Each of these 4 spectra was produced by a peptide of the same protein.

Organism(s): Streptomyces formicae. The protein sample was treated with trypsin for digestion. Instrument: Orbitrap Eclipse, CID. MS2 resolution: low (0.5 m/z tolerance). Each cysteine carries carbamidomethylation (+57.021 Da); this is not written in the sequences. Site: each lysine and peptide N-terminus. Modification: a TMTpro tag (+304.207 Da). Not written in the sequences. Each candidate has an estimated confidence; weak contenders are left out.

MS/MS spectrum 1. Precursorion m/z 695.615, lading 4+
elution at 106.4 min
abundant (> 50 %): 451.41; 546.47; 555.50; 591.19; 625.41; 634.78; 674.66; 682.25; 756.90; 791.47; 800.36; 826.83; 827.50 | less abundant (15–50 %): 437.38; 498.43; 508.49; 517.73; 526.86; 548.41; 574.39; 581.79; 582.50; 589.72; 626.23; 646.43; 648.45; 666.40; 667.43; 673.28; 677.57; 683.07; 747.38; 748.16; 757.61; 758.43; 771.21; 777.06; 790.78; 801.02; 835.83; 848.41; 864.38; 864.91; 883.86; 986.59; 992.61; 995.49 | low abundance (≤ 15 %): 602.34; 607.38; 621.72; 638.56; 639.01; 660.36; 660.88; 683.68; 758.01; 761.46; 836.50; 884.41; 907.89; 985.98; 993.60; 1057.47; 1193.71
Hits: {"GENSVGFWSLMSAGSWLGTGK": "firm"}
Peaks accounted for:
ion	m/z
y1	451.41
y2	508.49
y4	666.40
y7++	526.86
y8++	555.50
y10++	634.78
b5	791.47
b6	848.41
b13++	835.83
b14++	864.38
b15++	907.89
b17++	1057.47
y5-H2O	761.46
b11++ or y12++	756.90
b12++ or y13++	800.36
b7 or y16++	995.49

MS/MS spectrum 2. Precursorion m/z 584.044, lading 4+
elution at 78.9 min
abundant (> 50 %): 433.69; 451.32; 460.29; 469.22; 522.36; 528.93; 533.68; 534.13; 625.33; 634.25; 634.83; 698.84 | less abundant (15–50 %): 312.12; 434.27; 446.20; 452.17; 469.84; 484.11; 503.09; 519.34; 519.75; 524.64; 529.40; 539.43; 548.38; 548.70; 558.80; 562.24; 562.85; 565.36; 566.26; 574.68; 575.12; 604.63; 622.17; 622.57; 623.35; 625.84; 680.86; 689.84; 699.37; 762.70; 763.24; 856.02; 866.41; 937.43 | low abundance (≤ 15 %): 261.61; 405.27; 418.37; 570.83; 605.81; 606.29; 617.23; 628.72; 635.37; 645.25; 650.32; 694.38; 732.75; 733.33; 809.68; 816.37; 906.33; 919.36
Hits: {"LFEDGAEGDDNGWTAK": "firm"}
Peaks accounted for:
ion	m/z
y1	451.32
y2	522.36
y2++	261.61
y3	623.35
y9++	634.25
y10++	698.84
b1	418.37
b2	565.36
b3	694.38
b6	937.43
b8++	562.24
b13++	856.02
b14++	906.33
y4++ or b4++	405.27
y5++ or b5++	433.69
y8++ or y3-NH3	606.29
y12++ or b12++	762.70
b5 or y5	866.41
y1 iso1	452.17

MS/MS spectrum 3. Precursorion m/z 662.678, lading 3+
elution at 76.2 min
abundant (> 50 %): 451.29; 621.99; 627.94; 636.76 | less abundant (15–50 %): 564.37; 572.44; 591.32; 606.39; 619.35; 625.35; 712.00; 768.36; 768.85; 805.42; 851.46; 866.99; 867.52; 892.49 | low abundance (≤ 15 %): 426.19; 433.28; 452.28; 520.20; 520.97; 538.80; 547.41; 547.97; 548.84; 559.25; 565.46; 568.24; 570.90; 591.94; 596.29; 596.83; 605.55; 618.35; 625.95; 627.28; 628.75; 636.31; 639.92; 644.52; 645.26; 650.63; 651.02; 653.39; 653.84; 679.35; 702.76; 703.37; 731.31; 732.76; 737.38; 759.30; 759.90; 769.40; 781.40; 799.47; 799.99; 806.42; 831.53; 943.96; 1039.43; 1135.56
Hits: {"QWWSDQGDDLK": "firm"}
Peaks accounted for:
ion	m/z
y1	451.29
y2	564.37
y3	679.35
y5	851.46
y5++	426.19
y7++	547.97
b1	433.28
b2	619.35
b3	805.42
b4	892.49
b6	1135.56
b6++	568.24
b7++	596.83
b9++	712.00
y2-NH3	547.41
y7-H2O++	538.80
b6-H2O++	559.25
b8-H2O++	645.26
b9-H2O++	702.76
b10-H2O++	759.30
a2 or y8++	591.32
b10++ or y10-H2O++	768.36
y1 iso1	452.28
y2 iso1	565.46
b3 iso1	806.42

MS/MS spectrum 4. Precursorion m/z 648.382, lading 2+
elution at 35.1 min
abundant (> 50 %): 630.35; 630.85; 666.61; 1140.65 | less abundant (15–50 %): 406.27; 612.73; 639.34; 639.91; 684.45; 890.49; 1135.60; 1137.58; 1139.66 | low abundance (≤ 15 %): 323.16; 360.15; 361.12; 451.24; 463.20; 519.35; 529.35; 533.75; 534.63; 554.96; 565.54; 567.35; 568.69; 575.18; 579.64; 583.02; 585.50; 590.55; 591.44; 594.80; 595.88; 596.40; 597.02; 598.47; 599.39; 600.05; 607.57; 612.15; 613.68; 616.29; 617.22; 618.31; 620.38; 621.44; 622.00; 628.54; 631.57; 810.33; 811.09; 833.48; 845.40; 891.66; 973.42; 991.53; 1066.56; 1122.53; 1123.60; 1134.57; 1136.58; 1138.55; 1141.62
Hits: {"TGPGNNK": "good"}
Peaks accounted for:
ion	m/z
y1	451.24
y5	833.48
y6	890.49
b1	406.27
b2	463.20
b6	845.40
b4-H2O	599.39
p-H2O++	639.34
y6 iso1	891.66

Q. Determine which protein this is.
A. Putative secreted protease (KY5_3060c, A0A291Q939).

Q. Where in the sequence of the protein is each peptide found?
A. TGPGNNK (331-337), GENSVGFWSLMSAGSWLGTGK (385-405), QWWSDQGDDLK (476-486), LFEDGAEGDDNGWTAK (605-620).

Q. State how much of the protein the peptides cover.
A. Covered residues: 55/803 (7%).